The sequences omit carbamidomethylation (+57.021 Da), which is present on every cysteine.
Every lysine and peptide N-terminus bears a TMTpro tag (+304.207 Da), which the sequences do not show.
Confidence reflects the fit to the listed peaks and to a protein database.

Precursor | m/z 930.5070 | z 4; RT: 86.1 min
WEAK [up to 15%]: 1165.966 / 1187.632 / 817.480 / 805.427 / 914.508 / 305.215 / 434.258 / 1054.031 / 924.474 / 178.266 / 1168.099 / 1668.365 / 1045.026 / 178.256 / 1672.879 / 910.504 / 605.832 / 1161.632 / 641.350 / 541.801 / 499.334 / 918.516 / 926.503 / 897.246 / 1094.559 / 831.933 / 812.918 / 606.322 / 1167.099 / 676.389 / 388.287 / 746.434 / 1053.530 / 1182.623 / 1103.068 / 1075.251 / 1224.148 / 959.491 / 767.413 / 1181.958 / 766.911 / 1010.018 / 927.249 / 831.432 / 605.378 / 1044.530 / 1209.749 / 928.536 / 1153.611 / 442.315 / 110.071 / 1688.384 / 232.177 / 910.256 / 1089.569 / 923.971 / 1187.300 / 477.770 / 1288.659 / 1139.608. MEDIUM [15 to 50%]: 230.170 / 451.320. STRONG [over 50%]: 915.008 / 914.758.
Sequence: ELEEISERLEEAGGATSVQIEM[+15.9949]NKK
Probability correct: 99%
Theoretical neutral mass: 3717.9917 Da
Mass error: +1.9 ppm
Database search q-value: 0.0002
Residues the ladder does not order: L2-E3, S6-E10, A12-G14, I20-M22
What each peak is: 451.320 is y1, 442.315 is y2^2+, 499.334 is y3^2+, 434.258 is b1, 676.389 is b3, 805.427 is b4, 918.516 is b5, 766.911 is b10^2+, 831.432 is b11^2+, 923.971 is b14^2+, 959.491 is b15^2+, 1010.018 is b16^2+, 1053.530 is b17^2+, 1103.068 is b18^2+, 1167.099 is b19^2+, 1209.749 is y5-CH4SO, 928.536 is y11-NH3^2+, 1044.530 is b17-H2O^2+, 1045.026 is b17-NH3^2+, 1094.559 is b18-NH3^2+, 914.508 is p-CH4SO^4+, 305.215 is whole tag, 767.413 is b10^2+ M+1, 831.933 is b11^2+ M+1, 924.474 is b14^2+ M+1, 1054.031 is b17^2+ M+1

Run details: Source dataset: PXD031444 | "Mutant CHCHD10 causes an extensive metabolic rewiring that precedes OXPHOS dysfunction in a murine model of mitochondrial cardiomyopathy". Biological source: Mus musculus. Digestion enzyme: trypsin. Instrument = Orbitrap Fusion Lumos; fragmentation = HCD.